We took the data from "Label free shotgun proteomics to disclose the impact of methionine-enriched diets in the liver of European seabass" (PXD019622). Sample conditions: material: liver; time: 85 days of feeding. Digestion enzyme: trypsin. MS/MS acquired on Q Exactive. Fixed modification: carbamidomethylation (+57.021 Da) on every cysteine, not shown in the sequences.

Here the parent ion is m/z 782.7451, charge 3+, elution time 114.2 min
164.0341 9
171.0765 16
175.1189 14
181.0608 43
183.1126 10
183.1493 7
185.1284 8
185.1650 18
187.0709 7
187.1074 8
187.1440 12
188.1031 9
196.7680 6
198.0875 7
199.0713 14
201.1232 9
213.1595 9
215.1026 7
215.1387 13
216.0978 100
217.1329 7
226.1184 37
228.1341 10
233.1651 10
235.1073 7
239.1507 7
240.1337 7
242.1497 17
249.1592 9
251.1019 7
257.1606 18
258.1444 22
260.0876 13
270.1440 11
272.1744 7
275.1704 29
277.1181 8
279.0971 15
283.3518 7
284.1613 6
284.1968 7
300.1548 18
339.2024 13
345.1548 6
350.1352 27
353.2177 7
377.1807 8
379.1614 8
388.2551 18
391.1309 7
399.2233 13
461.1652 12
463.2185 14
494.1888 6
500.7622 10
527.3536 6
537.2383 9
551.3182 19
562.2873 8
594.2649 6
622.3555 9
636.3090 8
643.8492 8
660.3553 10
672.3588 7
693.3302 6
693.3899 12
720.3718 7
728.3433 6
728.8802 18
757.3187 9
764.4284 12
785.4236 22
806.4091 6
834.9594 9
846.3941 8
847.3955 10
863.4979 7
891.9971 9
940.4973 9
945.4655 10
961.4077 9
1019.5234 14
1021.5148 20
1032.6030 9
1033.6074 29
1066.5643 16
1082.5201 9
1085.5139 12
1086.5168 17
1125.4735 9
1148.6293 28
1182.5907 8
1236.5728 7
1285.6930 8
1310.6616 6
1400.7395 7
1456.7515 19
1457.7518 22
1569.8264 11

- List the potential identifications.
  SQYDALVIGGGHN[+0.9840]GLVAAAYLQK (confidence 0.99)

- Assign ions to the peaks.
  [(216.10, "b(2)"), (275.17, "y(2)"), (1033.61, "y(10)"), (1148.63, "y(11)"), (350.14, "internal YDA"), (258.14, "y(2)-NH3"), (785.42, "y(16)++"), (1457.75, "y(15) 13C"), (1456.75, "y(15)"), (551.32, "y(4)"), (300.15, "internal DAL"), (728.88, "y(15)++"), (257.16, "y(2)-H2O"), (388.26, "y(3)"), (242.15, "internal VAA"), (199.07, "b(2)-NH3"), (463.22, "internal YDAL"), (399.22, "internal DALV"), (693.39, "y(6)"), (764.43, "y(7)"), (1569.83, "y(16)"), (228.13, "internal IGG"), (622.36, "y(5)"), (188.10, "a(2)"), (834.96, "y(17)++"), (377.18, "internal AAAY"), (379.16, "b(3)"), (1285.69, "y(12)"), (720.37, "y(15)-NH3++"), (198.09, "b(2)-H2O"), (284.20, "internal ALV"), (863.50, "y(8)"), (494.19, "b(4)")]

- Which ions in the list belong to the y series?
  y2, y3, y4, y5, y6, y7, y8, y10, y11, y12, y15, y16 and y17.

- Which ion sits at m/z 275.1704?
  The peak at m/z 275.1704 belongs to y(2), i.e. the last 2 residues (QK), charge 1+.